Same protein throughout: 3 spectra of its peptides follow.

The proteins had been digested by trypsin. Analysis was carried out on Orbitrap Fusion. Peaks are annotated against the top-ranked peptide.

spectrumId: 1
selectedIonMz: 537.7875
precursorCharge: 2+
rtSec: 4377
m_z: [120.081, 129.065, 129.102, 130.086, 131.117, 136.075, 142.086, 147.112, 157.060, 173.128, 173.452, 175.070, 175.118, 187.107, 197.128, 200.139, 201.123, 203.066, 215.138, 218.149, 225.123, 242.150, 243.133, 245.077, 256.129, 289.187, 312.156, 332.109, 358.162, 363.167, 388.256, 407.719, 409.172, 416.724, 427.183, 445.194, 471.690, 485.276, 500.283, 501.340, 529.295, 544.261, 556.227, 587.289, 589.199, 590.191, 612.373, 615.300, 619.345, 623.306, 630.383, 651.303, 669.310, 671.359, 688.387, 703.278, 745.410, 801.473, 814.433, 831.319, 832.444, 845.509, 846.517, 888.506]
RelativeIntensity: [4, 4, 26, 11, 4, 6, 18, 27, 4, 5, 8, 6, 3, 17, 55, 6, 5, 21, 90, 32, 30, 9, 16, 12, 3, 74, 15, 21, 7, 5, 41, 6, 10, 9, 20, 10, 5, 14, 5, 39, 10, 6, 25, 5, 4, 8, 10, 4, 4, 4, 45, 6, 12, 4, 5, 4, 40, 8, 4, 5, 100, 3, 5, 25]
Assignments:
147.112,y(1) +K
218.149,y(2) +A
289.187,y(3) +A
388.256,y(4) +V
501.340,y(5) +L
630.383,y(6) +E
745.410,y(7) +D
832.444,y(8) +S
416.724,y(8)^2
243.133,b(2) +EL
445.194,b(4) +SD
129.102,y(1)-H2O
130.086,y(1)-NH3
200.139,y(2)-H2O
201.123,y(2)-NH3
612.373,y(6)-H2O
814.433,y(8)-H2O
407.719,y(8)-H2O^2
225.123,b(2)-H2O
312.156,b(3)-H2O
427.183,b(4)-H2O
556.227,b(5)-H2O
669.310,b(6)-H2O
215.138,a(2)
175.070,internal SD-CO
203.066,internal SD
242.150,internal VAA
245.077,internal DE
332.109,internal SDE
358.162,internal DEL
Rank 1: ELSDELVAAK (confidence 0.99)

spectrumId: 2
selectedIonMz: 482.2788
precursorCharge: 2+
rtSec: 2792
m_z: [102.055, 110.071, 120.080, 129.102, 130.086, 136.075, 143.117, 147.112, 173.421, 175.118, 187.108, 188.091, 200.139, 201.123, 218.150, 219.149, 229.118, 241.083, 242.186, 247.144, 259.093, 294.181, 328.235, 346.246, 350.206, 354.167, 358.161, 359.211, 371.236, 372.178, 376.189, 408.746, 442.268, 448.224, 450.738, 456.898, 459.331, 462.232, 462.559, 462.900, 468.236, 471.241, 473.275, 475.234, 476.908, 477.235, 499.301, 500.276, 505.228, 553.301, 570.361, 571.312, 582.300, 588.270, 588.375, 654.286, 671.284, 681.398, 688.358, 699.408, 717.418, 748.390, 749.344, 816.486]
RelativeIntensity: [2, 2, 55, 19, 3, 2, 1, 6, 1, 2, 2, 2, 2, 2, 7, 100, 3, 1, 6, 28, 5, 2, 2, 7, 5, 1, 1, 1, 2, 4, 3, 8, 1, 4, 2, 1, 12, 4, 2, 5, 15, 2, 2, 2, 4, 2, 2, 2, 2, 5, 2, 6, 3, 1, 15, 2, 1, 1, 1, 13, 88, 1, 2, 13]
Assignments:
147.112,y(1) +K
218.150,y(2) +A
346.246,y(3) +K
459.331,y(4) +L
588.375,y(5) +E
717.418,y(6) +E
359.211,y(6)^2
816.486,y(7) +V
408.746,y(7)^2
247.144,b(2) +FV
376.189,b(3) +E
505.228,b(4) +E
129.102,y(1)-H2O
130.086,y(1)-NH3
200.139,y(2)-H2O
201.123,y(2)-NH3
328.235,y(3)-H2O
570.361,y(5)-H2O
699.408,y(6)-H2O
350.206,y(6)-H2O^2
219.149,a(2)
477.235,a(4)
473.275,prec-H2O^2
229.118,internal VE
241.083,internal EE-H2O
242.186,internal LK
259.093,internal EE
354.167,internal EEL-H2O
358.161,internal VEE
372.178,internal EEL
442.268,internal ELKA
500.276,internal EELK
102.055,Imm-E
120.080,Imm-F
Rank 1: FVEELKAK (confidence 0.99)

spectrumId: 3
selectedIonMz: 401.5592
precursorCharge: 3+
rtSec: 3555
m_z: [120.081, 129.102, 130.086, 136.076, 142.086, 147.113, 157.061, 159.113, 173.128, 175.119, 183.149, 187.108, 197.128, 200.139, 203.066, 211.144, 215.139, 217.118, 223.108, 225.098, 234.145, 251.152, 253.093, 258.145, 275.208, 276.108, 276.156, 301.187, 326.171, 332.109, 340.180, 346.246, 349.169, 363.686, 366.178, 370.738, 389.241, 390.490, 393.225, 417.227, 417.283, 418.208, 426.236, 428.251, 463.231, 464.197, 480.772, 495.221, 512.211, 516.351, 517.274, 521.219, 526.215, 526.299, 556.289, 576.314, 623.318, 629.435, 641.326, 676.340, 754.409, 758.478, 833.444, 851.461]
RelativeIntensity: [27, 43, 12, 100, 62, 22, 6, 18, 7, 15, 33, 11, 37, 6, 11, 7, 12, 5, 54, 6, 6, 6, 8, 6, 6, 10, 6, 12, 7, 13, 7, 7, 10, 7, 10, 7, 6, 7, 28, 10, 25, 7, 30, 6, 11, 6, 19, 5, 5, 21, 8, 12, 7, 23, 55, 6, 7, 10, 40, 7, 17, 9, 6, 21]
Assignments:
147.113,y(1) +K
275.208,y(2) +K
346.246,y(3) +A
417.283,y(4) +A
516.351,y(5) +V
629.435,y(6) +L
758.478,y(7) +E
480.772,y(9)^2 +SD
129.102,y(1)-H2O
130.086,y(1)-NH3
370.738,y(7)-H2O^2
428.251,y(8)-H2O^2
215.139,a(2)
Rank 1: ELSDELVAAKK (confidence 0.99)
Probably mixed in: VSYPIDHIEK/3 at m/z 400.88, with b(2) 187.108, y(2) 276.156, y(3) 389.241, y(4) 526.299, y(5) 641.326, y(6) 754.409, y(7) 851.461

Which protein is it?
Large ribosomal subunit protein uL29 (rpmC, C0CVH8, [Clostridium] asparagiforme).

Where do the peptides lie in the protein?
FVEELKAK (6-13), ELSDELVAAK (17-26), ELSDELVAAKK (17-27).

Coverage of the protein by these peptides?
28% of the sequence (19 out of 67 residues).